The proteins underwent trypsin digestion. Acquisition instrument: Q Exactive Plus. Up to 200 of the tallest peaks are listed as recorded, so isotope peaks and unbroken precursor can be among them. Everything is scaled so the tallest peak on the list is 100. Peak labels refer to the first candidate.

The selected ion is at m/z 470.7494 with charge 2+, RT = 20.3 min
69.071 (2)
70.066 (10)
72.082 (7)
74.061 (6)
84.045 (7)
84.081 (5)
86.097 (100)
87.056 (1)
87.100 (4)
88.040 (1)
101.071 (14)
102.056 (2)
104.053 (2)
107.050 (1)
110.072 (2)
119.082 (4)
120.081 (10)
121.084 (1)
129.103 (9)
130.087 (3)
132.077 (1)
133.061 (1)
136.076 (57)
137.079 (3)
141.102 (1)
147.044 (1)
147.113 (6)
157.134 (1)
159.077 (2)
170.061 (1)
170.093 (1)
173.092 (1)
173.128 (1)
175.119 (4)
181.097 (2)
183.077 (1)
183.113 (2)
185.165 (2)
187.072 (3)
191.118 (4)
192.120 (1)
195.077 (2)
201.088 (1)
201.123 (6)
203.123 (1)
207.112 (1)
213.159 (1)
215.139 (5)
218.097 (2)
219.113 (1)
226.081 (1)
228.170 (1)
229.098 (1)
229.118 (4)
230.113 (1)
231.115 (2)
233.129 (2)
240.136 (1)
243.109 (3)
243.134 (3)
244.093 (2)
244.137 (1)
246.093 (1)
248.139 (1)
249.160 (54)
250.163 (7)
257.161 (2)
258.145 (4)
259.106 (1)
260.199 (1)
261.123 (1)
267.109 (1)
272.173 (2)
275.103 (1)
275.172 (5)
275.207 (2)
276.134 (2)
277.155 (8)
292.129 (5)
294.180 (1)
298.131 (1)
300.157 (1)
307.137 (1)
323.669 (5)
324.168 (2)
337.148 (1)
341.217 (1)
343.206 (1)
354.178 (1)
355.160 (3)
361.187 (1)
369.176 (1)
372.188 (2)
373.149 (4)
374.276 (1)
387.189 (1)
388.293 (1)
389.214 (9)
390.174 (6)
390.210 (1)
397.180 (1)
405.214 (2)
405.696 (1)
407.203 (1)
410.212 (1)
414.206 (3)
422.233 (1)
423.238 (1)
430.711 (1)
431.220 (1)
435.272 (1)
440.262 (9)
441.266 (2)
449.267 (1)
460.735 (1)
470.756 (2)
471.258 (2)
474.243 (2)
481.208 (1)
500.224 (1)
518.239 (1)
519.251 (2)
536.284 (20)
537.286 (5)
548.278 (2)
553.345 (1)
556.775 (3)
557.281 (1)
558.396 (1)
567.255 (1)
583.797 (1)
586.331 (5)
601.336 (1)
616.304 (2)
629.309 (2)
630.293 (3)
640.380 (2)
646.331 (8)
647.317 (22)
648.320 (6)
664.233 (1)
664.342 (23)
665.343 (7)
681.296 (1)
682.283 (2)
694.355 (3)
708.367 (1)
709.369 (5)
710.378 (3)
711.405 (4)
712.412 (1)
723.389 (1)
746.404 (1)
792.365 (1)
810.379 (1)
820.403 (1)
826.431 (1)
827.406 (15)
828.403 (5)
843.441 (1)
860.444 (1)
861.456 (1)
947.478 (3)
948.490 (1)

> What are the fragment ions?
147.11 y1 +K | 275.17 y2 +Q | 389.21 y3 +N | 536.28 y4 +F | 664.34 y5 +Q | 827.41 y6 +Y | 414.21 y6²⁺ | 277.16 b2 +LY | 405.21 b3 +Q | 129.10 y1-H2O | 130.09 y1-NH3 | 257.16 y2-H2O | 258.15 y2-NH3 | 372.19 y3-NH3 | 519.25 y4-NH3 | 647.32 y5-NH3 | 810.38 y6-NH3 | 405.70 y6-NH3²⁺ | 249.16 a2 | 243.11 internal-NQ | 248.14 internal-QF-CO | 276.13 internal-QF | 292.13 internal-YQ | 518.24 internal-QFNQ | 84.05 imm(Q-NH3) | 84.08 imm(K-NH3) | 86.10 imm(L/I) | 87.06 imm(N) | 101.07 imm(Q) | 120.08 imm(F) | 136.08 imm(Y) | 87.10 imm(L/I) M+1 | 121.08 imm(F) M+1 | 137.08 imm(Y) M+1 | 250.16 a2 M+1 | 537.29 y4 M+1 | 648.32 y5-NH3 M+1 | 665.34 y5 M+1 | 828.40 y6 M+1

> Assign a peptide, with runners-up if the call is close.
{"LYQFNQK": "99%"}
Probable co-eluting peptide: IEAFSGGNEDKLK (3+, m/z 469.91): 243.13 b2 | 260.20 y2 | 388.29 y3 | 746.40 y6 | 860.44 y8 | 947.48 y9